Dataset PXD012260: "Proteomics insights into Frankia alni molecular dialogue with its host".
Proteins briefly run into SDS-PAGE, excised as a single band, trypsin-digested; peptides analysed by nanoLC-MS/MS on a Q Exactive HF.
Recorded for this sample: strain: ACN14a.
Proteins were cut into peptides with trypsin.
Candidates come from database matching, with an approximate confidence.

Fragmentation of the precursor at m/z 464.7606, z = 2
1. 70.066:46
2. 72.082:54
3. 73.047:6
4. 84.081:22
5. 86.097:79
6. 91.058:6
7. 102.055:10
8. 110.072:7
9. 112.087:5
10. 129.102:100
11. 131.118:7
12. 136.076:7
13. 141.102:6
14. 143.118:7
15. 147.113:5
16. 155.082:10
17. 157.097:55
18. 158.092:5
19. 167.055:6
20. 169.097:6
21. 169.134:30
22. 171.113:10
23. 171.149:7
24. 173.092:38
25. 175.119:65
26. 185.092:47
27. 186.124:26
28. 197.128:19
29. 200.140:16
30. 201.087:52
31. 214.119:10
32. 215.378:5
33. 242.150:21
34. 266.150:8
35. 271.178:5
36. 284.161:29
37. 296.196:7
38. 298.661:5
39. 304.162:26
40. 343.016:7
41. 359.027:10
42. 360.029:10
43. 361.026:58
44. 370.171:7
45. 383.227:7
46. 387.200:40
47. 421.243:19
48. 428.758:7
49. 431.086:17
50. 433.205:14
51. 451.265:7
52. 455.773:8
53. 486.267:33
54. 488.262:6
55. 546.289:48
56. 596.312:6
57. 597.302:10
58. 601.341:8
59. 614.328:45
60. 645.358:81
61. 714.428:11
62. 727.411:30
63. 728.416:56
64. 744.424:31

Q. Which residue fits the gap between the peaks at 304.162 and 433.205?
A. Spacing 129.043 -> glutamate (E), residue mass 129.043.

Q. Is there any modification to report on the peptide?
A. None.

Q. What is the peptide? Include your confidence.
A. SPVVLEER [99%]

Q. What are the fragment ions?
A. 70.07 [immonium P] | 72.08 [immonium V] | 86.10 [immonium L/I] | 102.06 [immonium E] | 112.09 [immonium R-NH3] | 157.10 [a(2)+] | 158.09 [y(1)-NH3+] | 169.13 [internal-PV-CO] | 175.12 [y(1)+] | 185.09 [b(2)+] | 197.13 [internal-PV] | 266.15 [b(3)-H2O+] | 284.16 [b(3)+] | 296.20 [internal-PVV] | 304.16 [y(2)+] | 383.23 [b(4)+] | 421.24 [y(7)++] | 433.21 [y(3)+] | 546.29 [y(4)+] | 645.36 [y(5)+] | 744.42 [y(6)+]